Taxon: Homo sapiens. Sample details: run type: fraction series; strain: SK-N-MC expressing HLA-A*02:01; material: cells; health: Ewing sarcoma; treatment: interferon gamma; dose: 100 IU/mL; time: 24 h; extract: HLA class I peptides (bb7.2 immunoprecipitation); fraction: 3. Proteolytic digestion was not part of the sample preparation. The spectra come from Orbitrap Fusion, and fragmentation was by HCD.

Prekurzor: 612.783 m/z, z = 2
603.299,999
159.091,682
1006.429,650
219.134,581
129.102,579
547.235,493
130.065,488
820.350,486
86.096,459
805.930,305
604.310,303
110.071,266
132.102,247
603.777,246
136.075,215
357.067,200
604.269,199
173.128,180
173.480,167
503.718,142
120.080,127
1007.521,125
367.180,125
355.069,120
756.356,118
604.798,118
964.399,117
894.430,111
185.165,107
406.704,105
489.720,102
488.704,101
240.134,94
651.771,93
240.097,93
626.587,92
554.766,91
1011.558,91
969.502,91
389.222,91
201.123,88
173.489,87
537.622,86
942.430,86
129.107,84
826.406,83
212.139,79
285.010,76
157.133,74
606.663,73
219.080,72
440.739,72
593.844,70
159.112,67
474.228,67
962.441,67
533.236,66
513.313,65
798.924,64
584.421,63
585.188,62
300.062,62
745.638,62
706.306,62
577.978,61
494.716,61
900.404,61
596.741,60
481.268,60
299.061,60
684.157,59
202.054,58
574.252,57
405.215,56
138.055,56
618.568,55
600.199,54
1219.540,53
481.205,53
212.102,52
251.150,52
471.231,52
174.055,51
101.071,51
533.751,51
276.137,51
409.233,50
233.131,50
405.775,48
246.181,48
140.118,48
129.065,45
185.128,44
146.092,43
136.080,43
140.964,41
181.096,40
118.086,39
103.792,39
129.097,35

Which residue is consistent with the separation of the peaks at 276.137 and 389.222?
The spacing comes out at 113.085. That corresponds to leucine or isoleucine (L/I), residue mass 113.084.

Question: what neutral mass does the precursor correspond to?
The calculation (m/z − 1.00728) × 2 returns 1223.551 Da.

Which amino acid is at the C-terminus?
That is leucine or isoleucine (L/I).

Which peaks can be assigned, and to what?
y1+ at 132.102, y2+ at 219.134, y3+ at 405.215, b2+ at 276.137, b3+ at 389.222, b6+ at 706.306, b7+ at 820.350, b8+ at 1006.429, b8++ at 503.718, b9++ at 547.235, y2-H2O+ at 201.123, b2-CH4SO+ at 212.139, b5-NH3+ at 574.252, b7-CH4SO+ at 756.356, b8-CH4SO+ at 942.430, b8-H2O++ at 494.716, precursor-H2O++ at 603.777, precursor-NH3++ at 604.269, imm L/I at 86.096, imm W at 159.091

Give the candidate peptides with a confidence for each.
1) KM(ox)ISDDNWSL 0.99